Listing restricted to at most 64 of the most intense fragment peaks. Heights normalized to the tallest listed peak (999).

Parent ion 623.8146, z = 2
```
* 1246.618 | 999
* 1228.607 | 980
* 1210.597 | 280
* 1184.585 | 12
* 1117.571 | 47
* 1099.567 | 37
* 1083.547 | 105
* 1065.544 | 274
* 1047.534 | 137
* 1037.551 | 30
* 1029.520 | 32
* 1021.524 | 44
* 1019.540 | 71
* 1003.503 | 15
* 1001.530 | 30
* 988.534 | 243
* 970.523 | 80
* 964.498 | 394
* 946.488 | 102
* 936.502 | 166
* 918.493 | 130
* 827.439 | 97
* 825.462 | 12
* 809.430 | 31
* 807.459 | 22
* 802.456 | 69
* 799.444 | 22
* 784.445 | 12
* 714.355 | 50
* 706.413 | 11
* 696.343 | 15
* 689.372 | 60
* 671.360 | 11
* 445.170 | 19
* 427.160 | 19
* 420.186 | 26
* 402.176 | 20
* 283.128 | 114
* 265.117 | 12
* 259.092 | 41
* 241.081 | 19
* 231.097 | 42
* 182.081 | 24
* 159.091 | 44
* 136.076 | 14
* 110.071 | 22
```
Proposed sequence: EEWLRLHTY - 99%
Modifications: none | Molecular formula: C58H83N15O16 | Calculated mass: 1245.6142 Da | Mass error: +0.3 ppm | Protein: Valine--tRNA ligase (VARS1, P26640) | Location: 143-151 | Organism: Homo sapiens | Order taken from the database: none
Ions assigned: 110.071 (immonium H) | 136.076 (immonium Y) | 159.091 (immonium W) | 182.081 (y1+) | 231.097 (a2+) | 241.081 (b2-H2O+) | 259.092 (b2+) | 265.117 (y2-H2O+) | 283.128 (y2+) | 402.176 (y3-H2O+) | 420.186 (y3+) | 427.160 (b3-H2O+) | 445.170 (b3+) | 671.360 (y5-H2O+) | 689.372 (y5+) | 696.343 (b5-H2O+) | 714.355 (b5+) | 784.445 (y6-H2O+) | 799.444 (a6+) | 802.456 (y6+) | 809.430 (b6-H2O+) | 827.439 (b6+) | 936.502 (a7+) | 946.488 (b7-H2O+) | 964.498 (b7+) | 970.523 (y7-H2O+) | 988.534 (y7+) | 1037.551 (a8+) | 1047.534 (b8-H2O+) | 1065.544 (b8+) | 1099.567 (y8-H2O+) | 1117.571 (y8+) | 1246.618 (precursor+)

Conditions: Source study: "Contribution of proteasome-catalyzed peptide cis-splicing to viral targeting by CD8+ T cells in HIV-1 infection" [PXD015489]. Sample source (organism): Homo sapiens. Sample details: strain: C8166; material: T cell line cells; treatment: HIV-1 IIIB infection; extract: HLA class I-bound peptides (W6/32 immunoprecipitation). Protease digestion: not performed. Measurements were performed with Orbitrap Fusion Lumos as the instrument.